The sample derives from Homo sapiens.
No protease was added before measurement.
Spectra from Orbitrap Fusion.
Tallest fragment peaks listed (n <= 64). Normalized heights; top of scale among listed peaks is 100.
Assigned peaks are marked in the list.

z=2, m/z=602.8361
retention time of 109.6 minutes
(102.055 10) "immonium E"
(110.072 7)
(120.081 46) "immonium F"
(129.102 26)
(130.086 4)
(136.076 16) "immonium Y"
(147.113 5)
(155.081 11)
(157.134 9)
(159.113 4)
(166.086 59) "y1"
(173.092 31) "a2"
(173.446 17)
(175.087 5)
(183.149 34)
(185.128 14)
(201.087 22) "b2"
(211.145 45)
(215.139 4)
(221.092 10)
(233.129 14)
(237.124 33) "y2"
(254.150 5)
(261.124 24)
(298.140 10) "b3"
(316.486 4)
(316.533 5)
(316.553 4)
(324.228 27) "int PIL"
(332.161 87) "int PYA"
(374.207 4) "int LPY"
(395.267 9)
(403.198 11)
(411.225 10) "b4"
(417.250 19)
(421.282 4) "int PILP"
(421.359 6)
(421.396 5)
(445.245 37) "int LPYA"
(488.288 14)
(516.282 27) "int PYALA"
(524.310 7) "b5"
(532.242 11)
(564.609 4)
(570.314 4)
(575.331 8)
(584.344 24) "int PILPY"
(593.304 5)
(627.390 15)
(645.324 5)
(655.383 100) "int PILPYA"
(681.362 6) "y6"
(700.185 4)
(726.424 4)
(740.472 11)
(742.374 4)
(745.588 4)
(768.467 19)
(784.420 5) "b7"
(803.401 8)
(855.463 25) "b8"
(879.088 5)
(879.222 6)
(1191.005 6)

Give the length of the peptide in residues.
Its length is 11 residues.

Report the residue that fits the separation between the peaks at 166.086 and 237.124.
Taking the difference yields 71.038, in agreement with alanine (A), residue mass 71.037.

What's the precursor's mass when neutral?
1203.658 Da, the result of (m/z minus 1.00728) times 2.

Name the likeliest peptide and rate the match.
AEPILPYALAF
Estimated confidence: 0.99

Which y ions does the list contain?
y1, y2 and y6.